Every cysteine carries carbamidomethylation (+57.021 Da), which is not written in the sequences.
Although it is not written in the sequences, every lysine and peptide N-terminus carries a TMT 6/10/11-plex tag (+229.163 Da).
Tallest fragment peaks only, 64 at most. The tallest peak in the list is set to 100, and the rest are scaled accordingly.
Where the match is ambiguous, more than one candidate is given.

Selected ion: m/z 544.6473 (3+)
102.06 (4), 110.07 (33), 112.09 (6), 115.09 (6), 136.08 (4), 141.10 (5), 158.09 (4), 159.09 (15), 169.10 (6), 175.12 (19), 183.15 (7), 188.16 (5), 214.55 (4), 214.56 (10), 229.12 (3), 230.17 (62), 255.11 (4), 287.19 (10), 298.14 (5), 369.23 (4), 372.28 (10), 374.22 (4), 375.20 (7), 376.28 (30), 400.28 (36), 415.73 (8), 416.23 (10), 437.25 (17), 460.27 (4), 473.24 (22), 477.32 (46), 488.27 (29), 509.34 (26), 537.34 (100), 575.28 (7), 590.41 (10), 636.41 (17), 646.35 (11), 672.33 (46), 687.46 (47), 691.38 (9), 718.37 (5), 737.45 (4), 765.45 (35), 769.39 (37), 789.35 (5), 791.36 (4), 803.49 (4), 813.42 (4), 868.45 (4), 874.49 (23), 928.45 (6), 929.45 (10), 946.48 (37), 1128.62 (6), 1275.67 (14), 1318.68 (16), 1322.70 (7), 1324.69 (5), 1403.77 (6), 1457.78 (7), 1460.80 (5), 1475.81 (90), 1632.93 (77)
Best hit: GSNWRDPITK
Probability: 0.99
Modifications: only the fixed ones
Formula: C67[13C]8H120N18[15N]2O20
Calculated mass: 1630.9197 Da
Error: +0.2 ppm
Bonds covered: 8 of 9
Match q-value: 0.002
Termini: one end was not made by the enzyme
Order taken from the database: W4-R5
Fragment ions: y1 = 376.28, y2 = 477.32, y3 = 590.41, y4 = 687.46, b1 = 287.19, b2 = 374.22, b3 = 488.27, b5^2 = 415.73, b6^2 = 473.24, b5-NH3 = 813.42, b6-NH3 = 928.45, a3 = 460.27, Imm-R-NH3 = 112.09, Imm-W = 159.09, intact tag = 230.17

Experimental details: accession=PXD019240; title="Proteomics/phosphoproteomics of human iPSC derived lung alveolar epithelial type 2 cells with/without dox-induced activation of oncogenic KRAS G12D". The sample was prepared from Homo sapiens. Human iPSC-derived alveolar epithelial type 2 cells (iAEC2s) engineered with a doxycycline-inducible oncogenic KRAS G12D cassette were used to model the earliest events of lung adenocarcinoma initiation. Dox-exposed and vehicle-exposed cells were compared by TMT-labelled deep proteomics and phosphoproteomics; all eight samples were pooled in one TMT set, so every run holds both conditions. Recorded for this sample: strain: iPSC line with NKX2-1 GFP and SFTPC tdTomato reporters; material: iPSC-derived alveolar epithelial type 2 cells; genotype: doxycycline-inducible KRAS G12D in AAVS1; extract: whole proteome; tmt mix: doxycycline vs vehicle. enzyme=trypsin. Measurements were performed with Q Exactive HF-X as the instrument. Processing: isotope clusters collapsed and converted to charge 1; other peaks left as measured.